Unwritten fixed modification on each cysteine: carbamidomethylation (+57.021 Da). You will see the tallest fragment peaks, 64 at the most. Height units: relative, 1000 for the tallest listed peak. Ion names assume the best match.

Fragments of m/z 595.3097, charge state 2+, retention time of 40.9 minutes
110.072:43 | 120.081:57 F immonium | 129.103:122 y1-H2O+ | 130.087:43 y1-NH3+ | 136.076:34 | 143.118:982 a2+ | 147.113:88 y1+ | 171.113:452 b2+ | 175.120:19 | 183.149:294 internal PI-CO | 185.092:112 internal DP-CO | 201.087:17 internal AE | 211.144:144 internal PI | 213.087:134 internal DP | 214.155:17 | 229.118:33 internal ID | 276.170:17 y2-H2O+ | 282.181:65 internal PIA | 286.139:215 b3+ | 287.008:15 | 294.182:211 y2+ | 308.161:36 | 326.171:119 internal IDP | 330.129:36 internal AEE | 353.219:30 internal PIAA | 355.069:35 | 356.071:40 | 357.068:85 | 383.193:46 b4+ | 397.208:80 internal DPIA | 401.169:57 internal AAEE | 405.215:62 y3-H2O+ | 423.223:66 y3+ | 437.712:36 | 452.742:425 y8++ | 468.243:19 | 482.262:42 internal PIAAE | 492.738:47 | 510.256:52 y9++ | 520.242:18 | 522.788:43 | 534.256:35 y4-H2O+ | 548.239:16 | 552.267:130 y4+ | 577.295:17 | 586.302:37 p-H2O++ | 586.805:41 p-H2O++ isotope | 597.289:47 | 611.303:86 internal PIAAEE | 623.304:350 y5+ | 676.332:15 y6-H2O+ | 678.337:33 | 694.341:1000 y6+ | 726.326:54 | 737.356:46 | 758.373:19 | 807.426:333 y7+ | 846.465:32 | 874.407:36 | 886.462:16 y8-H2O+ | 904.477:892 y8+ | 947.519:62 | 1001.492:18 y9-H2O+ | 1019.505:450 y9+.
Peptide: GIDPIAAEEFK, secure, 99%
Molecular formula: C54H84N12O18
Precursor error: +1.8 ppm
Taxon: Homo sapiens
Observed mass: 1188.605 Da
Order taken from the database: G1-I2

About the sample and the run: organism=Homo sapiens. Fragmented by HCD.